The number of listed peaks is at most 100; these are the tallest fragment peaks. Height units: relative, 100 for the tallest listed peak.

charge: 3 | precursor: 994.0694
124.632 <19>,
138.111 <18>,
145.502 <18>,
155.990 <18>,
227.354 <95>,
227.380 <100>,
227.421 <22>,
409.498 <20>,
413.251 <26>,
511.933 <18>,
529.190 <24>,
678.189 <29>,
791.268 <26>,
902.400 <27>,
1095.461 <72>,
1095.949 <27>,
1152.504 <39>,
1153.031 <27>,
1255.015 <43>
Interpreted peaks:
  1095.461 y20^2+
  1255.015 y23^2+
  678.189 b6
  902.400 y17^2+
  791.268 b7
  529.190 b5
Sequence: (ac)-ADDQGC(mmts)IEEQGVEDSANEDSVDAKPDR
ID confidence: tentative
Next best: n/a
Measured neutral mass: 2979.186 Da

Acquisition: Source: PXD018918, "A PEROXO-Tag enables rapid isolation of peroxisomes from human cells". Sampled organism(s): Homo sapiens. Sample conditions: strain: HEK293T; material: whole-cell lysate; extract: none (whole-cell digest); pool: Control-PEROXO and HA-PEROXO cells combined, high pH fractionated. Protease used: trypsin. Tandem mass spectra were obtained on Q Exactive HF-X.